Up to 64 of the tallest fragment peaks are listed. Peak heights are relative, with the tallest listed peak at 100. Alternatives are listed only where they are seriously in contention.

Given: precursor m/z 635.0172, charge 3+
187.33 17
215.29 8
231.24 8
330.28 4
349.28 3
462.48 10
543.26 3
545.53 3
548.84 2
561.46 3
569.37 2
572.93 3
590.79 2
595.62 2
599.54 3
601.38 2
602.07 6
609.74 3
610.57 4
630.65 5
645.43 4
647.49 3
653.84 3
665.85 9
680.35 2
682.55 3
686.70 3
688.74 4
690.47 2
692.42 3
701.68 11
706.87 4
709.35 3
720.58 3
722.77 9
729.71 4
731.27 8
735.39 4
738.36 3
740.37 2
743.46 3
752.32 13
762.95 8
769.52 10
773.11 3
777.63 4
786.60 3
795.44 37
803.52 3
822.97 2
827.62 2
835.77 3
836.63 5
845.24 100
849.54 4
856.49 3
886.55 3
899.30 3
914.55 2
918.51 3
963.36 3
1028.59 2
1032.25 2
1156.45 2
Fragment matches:
602.07 → y10^2
665.85 → y11^2
701.68 → y12^2
752.32 → y13^2
795.44 → y14^2
845.24 → y15^2
215.29 → b2
187.33 → a2 or y3^2
Leading candidate: TIVSTAQITQTTQRQAR
Estimated confidence: 90%
Modified residues: none; Chemical formula: C78H139N27O28; Intensity explained: 50%; Cleavages seen: 6 of 16; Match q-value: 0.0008; Protein match: Titin (TTN, A0ABM5EUM0); Position in protein: 207-223; Species: Pogona vitticeps; Measured neutral mass: 1902.030 Da; Residues the ladder does not order: T1-I2, I8-R17

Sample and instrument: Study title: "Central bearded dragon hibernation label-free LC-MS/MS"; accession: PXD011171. Sample source (organism): Pogona vitticeps. Enzyme: trypsin. Source instrument: Orbitrap Fusion Lumos. MS2 resolution: low (0.5 m/z tolerance).